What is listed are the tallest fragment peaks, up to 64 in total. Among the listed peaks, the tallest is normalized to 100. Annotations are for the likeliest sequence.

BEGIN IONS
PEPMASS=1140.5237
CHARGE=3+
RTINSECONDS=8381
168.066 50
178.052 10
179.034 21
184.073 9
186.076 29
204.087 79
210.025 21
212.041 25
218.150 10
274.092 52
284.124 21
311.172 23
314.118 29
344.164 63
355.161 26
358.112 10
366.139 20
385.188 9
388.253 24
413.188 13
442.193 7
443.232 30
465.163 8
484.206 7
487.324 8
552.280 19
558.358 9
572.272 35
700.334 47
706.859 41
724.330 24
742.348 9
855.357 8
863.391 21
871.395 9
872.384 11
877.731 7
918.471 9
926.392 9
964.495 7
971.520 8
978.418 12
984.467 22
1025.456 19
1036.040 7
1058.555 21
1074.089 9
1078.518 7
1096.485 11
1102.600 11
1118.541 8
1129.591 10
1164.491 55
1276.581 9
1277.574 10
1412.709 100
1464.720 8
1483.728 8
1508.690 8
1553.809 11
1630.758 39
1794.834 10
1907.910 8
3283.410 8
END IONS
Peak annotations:
m/z 218.150: y2
m/z 284.124: PGE internal
m/z 314.118: b3
m/z 344.164: PVM[+15.9949] internal
m/z 355.161: APGE internal
m/z 385.188: a4
m/z 388.253: y4
m/z 413.188: b4
m/z 442.193: PGEAS internal
m/z 443.232: VPVM[+15.9949] internal
m/z 465.163: YDAD internal
m/z 487.324: y5
m/z 558.358: y6
m/z 572.272: PVM[+15.9949]VE internal
m/z 700.334: PVM[+15.9949]VEQ internal
m/z 706.859: y14²⁺
m/z 971.520: y9
m/z 984.467: b9
m/z 1058.555: y10
m/z 1129.591: y11
m/z 1412.709: y14
m/z 1483.728: y15
Best hit: C[+39.9949]GLVPVM[+15.9949]VEQYDADLC[+57.0215]SAPGEASSYYAVAVAK (prob. 35%)
Precursor neutral mass: 3418.549 Da

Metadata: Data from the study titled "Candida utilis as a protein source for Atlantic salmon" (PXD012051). Species: Salmo salar. Sample details: material: blood plasma. Peptides were produced with trypsin as the protease. MS used: Q Exactive.